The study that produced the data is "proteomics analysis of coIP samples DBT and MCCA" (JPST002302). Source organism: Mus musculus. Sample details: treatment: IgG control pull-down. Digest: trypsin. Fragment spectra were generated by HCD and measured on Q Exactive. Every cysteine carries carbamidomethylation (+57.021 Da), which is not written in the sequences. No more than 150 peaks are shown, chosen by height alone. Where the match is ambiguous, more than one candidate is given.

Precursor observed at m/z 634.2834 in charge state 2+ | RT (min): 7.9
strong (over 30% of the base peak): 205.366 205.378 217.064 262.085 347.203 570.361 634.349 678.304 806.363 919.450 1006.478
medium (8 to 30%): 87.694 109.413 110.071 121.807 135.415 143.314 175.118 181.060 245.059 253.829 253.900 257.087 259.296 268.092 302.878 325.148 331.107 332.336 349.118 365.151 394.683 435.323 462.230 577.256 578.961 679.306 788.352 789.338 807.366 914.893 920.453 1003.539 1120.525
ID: M(+15.99)NSLQTDDTAR [very high]
Modifications: oxidation on M1; Share of listed intensity explained: 51%; Observed mass: 1266.552 Da; Order not shown by the fragments: T9-A10
Matched peaks: y1 175.12, y3 347.20, y4 462.23, y5 577.26, y6 678.30, y7 806.36, y8 919.45, y9 1006.48, y10 1120.53, b2 262.09, b3 349.12, y7-H2O 788.35, y7-NH3 789.34, y7-H2O++ 394.68, b2-NH3 245.06, b3-H2O 331.11, y6 isotope 679.31, y7 isotope 807.37, y8 isotope 920.45